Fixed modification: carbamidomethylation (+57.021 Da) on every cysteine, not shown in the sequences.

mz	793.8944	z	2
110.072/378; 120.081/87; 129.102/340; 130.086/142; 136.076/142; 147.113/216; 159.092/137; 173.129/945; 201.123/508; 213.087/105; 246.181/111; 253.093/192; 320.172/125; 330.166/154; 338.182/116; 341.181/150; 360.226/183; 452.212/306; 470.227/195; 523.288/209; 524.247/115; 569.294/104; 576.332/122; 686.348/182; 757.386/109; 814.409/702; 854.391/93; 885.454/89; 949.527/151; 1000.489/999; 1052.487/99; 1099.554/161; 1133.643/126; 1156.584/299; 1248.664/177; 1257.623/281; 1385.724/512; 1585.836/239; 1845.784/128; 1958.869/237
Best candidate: SLETGVWGAYYNVK [99%]
Modifications: none; Calculated monoisotopic mass: 1585.7777 Da; Precursor error: -2.1 ppm; Bond coverage: 12 of 13; Taxon: Nematostella vectensis; Observed mass: 1585.774 Da; Order not shown by the fragments: S1-L2
Annotated peaks: 1000.489 (y8) | 173.129 (a2) | 814.409 (y7) | 201.123 (b2) | 129.102 (y1-H2O) | 1156.584 (y10) | 1257.623 (y11) | 147.113 (y1) | 523.288 (y4) | 470.227 (b5-H2O) | 360.226 (y3) | 686.348 (y5) | 1099.554 (y9) | 330.166 (b3) | 136.076 (imm Y) | 130.086 (y1-NH3) | 159.092 (imm W) | 246.181 (y2) | 757.386 (y6) | 569.294 (b6-H2O)

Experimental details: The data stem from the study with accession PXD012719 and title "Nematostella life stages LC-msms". Species of origin: Nematostella vectensis. The digest was prepared with trypsin. The mass spectrometer used for acquisition was Q Exactive. Note that fragments of known charge are reported as if singly charged.